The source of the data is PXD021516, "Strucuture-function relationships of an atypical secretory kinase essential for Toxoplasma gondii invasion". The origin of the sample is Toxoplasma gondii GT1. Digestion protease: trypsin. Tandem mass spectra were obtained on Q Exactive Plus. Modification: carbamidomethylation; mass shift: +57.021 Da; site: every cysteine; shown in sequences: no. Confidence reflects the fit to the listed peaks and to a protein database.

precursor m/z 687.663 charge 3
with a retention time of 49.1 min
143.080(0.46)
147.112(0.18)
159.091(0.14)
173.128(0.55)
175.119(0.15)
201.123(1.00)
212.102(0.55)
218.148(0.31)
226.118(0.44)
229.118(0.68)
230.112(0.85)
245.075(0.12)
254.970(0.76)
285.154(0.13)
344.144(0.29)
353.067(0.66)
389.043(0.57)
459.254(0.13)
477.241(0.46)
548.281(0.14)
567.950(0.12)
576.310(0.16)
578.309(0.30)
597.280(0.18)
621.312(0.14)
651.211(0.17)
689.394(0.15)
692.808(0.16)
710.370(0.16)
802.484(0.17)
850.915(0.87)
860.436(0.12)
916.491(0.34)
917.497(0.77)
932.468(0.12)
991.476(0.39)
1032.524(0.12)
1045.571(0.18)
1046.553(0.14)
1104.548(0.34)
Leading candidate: AASMPQYAHLMDEAVEVAK (prob. 99%)
Elemental formula: C89H141N23O29S2 | Share of listed intensity explained: 38% | Protein's organism: Toxoplasma gondii | Precursor neutral mass: 2059.967 Da
Marked peaks: y1 +K at 147.11; y2 +A at 218.15; y8 at 860.44; y9 +M at 991.48; y10 +L at 1104.55; y11++ +H at 621.31; y15++ at 850.92; b2 +AA at 143.08; b3 +S at 230.11; y2-NH3 at 201.12; b3-H2O at 212.10